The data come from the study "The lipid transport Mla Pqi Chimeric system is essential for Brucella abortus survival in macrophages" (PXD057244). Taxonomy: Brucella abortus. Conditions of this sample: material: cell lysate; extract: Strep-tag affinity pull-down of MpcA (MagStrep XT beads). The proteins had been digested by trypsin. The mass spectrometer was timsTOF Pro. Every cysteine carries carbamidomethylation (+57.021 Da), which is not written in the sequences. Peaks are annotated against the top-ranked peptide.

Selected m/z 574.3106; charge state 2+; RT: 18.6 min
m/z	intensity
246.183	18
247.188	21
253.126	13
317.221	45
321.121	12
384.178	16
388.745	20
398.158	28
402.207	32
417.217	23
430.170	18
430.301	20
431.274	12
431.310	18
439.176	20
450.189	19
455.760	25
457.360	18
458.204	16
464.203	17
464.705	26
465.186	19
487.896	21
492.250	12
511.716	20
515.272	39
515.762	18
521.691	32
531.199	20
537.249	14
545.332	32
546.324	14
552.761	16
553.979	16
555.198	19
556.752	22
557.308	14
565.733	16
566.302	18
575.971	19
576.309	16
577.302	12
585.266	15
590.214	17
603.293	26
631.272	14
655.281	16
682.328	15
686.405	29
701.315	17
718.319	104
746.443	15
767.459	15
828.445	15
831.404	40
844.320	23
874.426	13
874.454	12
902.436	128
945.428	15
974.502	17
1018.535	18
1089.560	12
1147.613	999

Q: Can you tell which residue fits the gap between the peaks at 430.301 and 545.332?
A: Gap of 115.031 observed, consistent with residue mass 115.027 for aspartate (D).

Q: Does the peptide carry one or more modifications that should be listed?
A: Modifications to report: none.

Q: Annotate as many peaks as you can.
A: y(2) (246.183) | y(3) (317.221) | y(4) (430.301) | y(5) (545.332) | y(8) (828.445) | b(5) (603.293) | b(6) (718.319) | b(7) (831.404) | b(8) (902.436) | b(9)-H2O²⁺ (492.250) | p (1147.613)

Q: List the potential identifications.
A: RYPADDIAVK
Assignment confidence: 0.99
Close rivals: none found

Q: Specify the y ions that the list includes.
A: y2, y3, y4, y5 and y8.

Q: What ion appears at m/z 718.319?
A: The peak at m/z 718.319 comes from b(6), that is, the first 6 residues (RYPADD), charge 1+.